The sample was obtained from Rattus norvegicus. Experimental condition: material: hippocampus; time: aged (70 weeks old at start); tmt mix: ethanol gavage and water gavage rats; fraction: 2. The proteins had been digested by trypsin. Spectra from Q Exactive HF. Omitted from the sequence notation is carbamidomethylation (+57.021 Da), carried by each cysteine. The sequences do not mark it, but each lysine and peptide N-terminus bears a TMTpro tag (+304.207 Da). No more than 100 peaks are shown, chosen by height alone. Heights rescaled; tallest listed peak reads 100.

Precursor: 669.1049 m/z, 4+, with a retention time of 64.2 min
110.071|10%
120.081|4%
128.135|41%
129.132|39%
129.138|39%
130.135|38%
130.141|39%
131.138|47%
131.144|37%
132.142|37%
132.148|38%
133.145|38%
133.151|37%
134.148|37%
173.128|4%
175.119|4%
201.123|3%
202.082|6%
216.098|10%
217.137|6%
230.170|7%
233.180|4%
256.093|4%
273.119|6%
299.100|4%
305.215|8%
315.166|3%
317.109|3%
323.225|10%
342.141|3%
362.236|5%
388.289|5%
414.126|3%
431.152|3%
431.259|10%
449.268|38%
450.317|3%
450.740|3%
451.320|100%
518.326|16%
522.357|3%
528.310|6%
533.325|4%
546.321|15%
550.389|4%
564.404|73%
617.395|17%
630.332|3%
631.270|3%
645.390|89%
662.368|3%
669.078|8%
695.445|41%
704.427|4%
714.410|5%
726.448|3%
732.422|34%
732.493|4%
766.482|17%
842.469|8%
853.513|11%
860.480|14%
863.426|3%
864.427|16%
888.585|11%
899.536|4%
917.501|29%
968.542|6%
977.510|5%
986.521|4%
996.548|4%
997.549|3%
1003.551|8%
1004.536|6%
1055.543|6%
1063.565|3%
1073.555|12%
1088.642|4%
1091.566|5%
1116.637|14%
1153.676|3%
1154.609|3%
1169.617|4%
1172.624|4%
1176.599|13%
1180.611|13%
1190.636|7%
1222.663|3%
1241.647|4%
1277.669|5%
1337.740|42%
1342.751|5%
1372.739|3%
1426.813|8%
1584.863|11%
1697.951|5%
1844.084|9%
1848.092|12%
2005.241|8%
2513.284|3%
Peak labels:
451.320,y1
564.404,y2
695.445,y3
766.482,y4
853.513,y5
968.542,y6
1169.617,y8
362.236,b1
449.268,b2
546.321,b3
645.390,b4
732.422,b5
860.480,b6
917.501,b7
1004.536,b8
1091.566,b9
1190.636,b10
1277.669,b11
1055.543,y18-H2O++
431.259,b2-H2O
528.310,b3-H2O
714.410,b5-H2O
842.469,b6-H2O
986.521,b8-H2O
1073.555,b9-H2O
1172.624,b10-H2O
1372.739,b12-H2O
518.326,a3
617.395,a4
704.427,a5
1063.565,a9
173.128,internal-SL-CO
201.123,internal-SL
202.082,internal-NS
216.098,internal-SQ
273.119,internal-SQG
299.100,internal-SND-H2O
315.166,internal-VSQ
317.109,internal-SND
431.152,internal-NSND
305.215,cleaved tag
128.135,reporter
129.132,reporter
129.138,reporter
130.135,reporter
130.141,reporter
131.138,reporter
131.144,reporter
132.142,reporter
132.148,reporter
133.145,reporter
133.151,reporter
134.148,reporter
Rank 1: GSPVSQGSSVSLNSNDSAMLK
Confidence: very high
Other contenders: none
Elemental formula: C99[13C]14H191N27[15N]4O40S | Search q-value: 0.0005